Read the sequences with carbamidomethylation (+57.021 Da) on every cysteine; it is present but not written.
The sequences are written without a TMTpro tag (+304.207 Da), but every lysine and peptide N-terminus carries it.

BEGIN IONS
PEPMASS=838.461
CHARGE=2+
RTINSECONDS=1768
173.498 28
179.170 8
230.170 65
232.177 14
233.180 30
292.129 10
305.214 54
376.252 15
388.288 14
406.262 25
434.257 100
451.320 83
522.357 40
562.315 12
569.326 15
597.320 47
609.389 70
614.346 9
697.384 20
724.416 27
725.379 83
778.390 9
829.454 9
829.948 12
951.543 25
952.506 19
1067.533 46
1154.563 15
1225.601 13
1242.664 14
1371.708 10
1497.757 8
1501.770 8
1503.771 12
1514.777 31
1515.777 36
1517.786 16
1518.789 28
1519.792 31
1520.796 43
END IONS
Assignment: EYQLNDSAK (firm)
Calculated mass: 1674.9074 Da
Backbone bonds with an ion: 7 of 8
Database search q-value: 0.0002
From protein: Guanine nucleotide-binding protein G(o) subunit alpha (Gnao1, P59215)
Residues whose order the peaks leave open: L4-N5
Labelled peaks: 451.320 (y1 +K), 522.357 (y2 +A), 609.389 (y3 +S), 724.416 (y4 +D), 951.543 (y6 +LN), 1242.664 (y8 +YQ), 434.257 (b1 +E), 597.320 (b2 +Y), 725.379 (b3 +Q), 952.506 (b5 +LN), 1067.533 (b6 +D), 1154.563 (b7 +S), 1225.601 (b8 +A), 406.262 (a1), 569.326 (a2), 697.384 (a3), 829.454 (precursor-H2O²⁺), 829.948 (precursor-NH3²⁺), 292.129 (internal YQ), 305.214 (whole tag)

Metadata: Species: Rattus norvegicus. Experimental condition: material: whole brain. The protein sample was treated with trypsin for digestion. The mass spectrometer used was Orbitrap Fusion, with HCD as the fragmentation method.